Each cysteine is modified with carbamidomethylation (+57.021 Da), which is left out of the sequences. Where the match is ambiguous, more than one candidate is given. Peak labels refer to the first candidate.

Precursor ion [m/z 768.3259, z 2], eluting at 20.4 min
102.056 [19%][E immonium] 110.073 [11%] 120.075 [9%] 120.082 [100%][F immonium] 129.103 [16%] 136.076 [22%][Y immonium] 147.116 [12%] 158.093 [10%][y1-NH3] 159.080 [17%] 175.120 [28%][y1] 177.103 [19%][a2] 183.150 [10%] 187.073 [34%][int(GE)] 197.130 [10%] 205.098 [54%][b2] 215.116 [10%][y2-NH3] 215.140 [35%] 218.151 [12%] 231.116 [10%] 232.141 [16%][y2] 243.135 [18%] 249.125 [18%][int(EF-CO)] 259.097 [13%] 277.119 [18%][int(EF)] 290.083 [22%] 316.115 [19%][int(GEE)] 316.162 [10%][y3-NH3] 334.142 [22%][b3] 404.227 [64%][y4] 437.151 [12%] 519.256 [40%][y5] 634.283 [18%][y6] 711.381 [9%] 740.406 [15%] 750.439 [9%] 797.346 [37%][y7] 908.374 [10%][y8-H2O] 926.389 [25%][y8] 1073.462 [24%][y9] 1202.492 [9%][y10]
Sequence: FGEEFEYDDATGR [secure]
Mods: none | Precursor error: +10.4 ppm | Intensity explained: 72% | Backbone bonds with an ion: 10 of 12 | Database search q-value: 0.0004 | Observed mass: 1534.637 Da | Residues whose order the peaks leave open: F1-G2, A10-T11

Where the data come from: Organisms in this study: Rattus norvegicus and Clonorchis sinensis. Sample details: time: adult stage. The proteins underwent trypsin digestion. The instrument in this experiment was LTQ Orbitrap Elite.